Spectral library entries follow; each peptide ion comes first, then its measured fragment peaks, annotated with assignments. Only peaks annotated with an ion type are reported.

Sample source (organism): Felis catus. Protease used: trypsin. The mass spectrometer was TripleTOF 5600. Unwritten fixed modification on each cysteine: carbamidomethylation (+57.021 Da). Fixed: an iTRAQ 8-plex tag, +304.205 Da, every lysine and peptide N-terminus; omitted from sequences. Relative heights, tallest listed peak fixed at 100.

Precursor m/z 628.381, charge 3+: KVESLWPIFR
159.094 = 60 [W immonium]
175.120 = 63 [y1]
305.161 = 26 [y2-NH3]
305.211 = 49 [whole tag]
322.188 = 16 [y2]
435.271 = 14 [y3]
515.293 = 25 [y4-NH3]
532.328 = 100 [y4]
718.400 = 41 [y5]
737.512 = 45 [b1]
831.493 = 16 [y6]
918.529 = 36 [y7]
965.620 = 24 [b3]
1047.554 = 39 [y8]
1052.652 = 25 [b4]
1146.637 = 23 [y9]
1165.730 = 19 [b5]
P(correct): 99%